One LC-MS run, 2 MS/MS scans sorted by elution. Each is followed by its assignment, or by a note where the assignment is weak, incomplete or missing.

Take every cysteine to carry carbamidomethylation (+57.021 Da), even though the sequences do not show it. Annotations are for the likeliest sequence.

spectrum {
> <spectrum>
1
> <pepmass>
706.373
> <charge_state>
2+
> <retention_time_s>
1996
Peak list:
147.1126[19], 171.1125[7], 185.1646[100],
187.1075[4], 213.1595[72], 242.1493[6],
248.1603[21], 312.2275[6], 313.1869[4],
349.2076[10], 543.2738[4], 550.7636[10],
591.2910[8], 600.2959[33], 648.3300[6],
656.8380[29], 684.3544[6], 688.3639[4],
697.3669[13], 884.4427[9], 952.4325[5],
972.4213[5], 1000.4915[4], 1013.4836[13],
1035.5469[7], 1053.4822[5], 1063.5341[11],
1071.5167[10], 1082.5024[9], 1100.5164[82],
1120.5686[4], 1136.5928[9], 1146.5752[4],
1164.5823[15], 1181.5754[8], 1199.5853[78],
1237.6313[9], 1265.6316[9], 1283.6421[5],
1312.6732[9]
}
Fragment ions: no ion series assigned
Match: unidentified

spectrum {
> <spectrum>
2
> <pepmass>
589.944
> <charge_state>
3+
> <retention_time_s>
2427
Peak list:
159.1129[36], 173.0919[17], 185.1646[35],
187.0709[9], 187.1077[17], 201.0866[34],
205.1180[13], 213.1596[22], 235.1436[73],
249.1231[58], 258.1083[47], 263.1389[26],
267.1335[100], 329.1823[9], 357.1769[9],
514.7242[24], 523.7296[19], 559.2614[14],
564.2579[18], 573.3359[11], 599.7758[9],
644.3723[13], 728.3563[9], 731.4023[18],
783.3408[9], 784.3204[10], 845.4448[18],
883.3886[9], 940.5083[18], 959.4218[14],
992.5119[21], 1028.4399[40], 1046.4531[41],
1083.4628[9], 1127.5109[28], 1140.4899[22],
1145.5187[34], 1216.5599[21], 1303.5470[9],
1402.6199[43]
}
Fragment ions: 267.1335 y2+ | 263.1389 b2+ | 959.4218 b9+ | 1046.4531 b10+ | 523.7296 b10++ | 1145.5187 b11+ | 1216.5599 b12+ | 1402.6199 b14+ | 249.1231 y2-H2O+ | 1028.4399 b10-H2O+ | 514.7242 b10-H2O++ | 1127.5109 b11-H2O+ | 564.2579 b11-H2O++ | 599.7758 b12-H2O++ | 235.1436 a2+ | 159.1129 int SV-CO | 173.0919 int AE-CO | 187.0709 int EG | 187.1077 int SV | 201.0866 int AE | 258.1083 int AEG | 357.1769 int VAEG
Match: VYTGTHGNESVAEGVFT [90%]
Modified residues: none
Termini: one end was not made by the enzyme

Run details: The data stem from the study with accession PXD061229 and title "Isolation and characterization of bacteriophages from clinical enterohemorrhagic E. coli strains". Eight temperate bacteriophages isolated from clinical enterohemorrhagic E. coli isolates were characterized by genome sequencing, electron microscopy and receptor identification. Proteomics of CsCl-purified phage particles confirmed which predicted phage proteins are present in the virions. Each run is one purified phage. Sample conditions: organism: Escherichia phage; strain: phi296; material: CsCl-purified phage particles; shiga toxin gene: absent. Proteolytic enzyme: trypsin. The peptide ions were fragmented by HCD; the mass spectrometer was Orbitrap Fusion Lumos.